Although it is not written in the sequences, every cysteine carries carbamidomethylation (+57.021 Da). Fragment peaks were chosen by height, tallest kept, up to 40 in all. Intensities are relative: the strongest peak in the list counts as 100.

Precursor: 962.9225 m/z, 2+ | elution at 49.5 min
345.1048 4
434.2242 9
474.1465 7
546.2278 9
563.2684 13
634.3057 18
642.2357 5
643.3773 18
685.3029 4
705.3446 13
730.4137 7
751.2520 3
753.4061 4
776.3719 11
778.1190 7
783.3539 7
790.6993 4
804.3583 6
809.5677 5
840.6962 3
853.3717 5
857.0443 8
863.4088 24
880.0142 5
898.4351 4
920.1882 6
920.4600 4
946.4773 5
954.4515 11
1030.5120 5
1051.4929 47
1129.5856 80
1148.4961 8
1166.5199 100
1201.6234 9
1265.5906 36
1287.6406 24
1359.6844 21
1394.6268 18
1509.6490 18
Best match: SVNDDEVDSTSAAAEASEK, secure
Formula: C75H121N21O38; Theoretical neutral mass: 1923.8181 Da; Precursor error: +6.4 ppm; Intensity explained: 55%; Bond coverage: 11 of 18; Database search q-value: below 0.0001; Species: Toxoplasma gondii; Precursor neutral mass: 1923.830 Da; Order not fixed by the main ion series: S1-D4, S9-T10, A16-K19
Ion assignments: 345.1048 NDD internal | 434.2242 y4 | 474.1465 NDDE internal | 563.2684 y5 | 634.3057 y6 | 642.2357 b6-H2O | 705.3446 y7 | 776.3719 y8 | 863.4088 y9 | 1051.4929 y11 | 1148.4961 y12-H2O | 1166.5199 y12 | 1265.5906 y13 | 1394.6268 y14 | 1509.6490 y15

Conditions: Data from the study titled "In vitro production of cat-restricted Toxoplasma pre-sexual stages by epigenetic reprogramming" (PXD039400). The study's record names Homo sapiens and Toxoplasma gondii RH. Conditions of this sample: strain: RH AP2XII-1 mAID / AP2XI-2 mAID; material: infected human foreskin fibroblast cells; genotype: AP2XII-1 and AP2XI-2 conditional double knockdown (auxin-inducible degron); treatment: indole-3-acetic acid (AP2 depletion); time: 48 h; medium: DMEM with 10% fetal bovine serum. Protease: trypsin. The mass spectrometer used for acquisition was Q Exactive HF.